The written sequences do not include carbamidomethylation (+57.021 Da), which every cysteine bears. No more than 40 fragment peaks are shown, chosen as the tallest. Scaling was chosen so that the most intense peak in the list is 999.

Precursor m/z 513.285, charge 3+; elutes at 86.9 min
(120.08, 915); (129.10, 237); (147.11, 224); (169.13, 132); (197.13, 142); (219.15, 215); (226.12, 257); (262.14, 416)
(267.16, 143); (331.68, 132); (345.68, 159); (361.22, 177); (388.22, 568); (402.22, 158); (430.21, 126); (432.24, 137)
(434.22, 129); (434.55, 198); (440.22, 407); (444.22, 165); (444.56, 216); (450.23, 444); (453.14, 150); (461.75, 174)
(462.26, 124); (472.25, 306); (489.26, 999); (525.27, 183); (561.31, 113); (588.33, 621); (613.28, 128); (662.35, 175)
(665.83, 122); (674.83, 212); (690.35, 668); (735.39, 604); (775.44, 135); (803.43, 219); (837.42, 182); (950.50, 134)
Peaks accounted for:
  120.08 imm F
  129.10 y1-H2O
  147.11 y1
  262.14 y2
  345.68 b5^2
  402.22 b6^2
  432.24 y4
  489.26 y5
  561.31 b4
  588.33 y6
  662.35 a5
  690.35 b5
  735.39 y7
  775.44 a6
  803.43 b6
  950.50 b7
Interpretation: RKEFEIFVGGLDK, probability 0.99
PTMs: none | Elemental formula: C71H112N18O20 | Theoretical neutral mass: 1536.8300 Da | Bonds covered: 8 of 12 | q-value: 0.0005

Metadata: Sample details: organism: Nicotiana benthamiana. Peptides were generated by digestion with trypsin. Measured on Orbitrap Exploris 480 (HCD).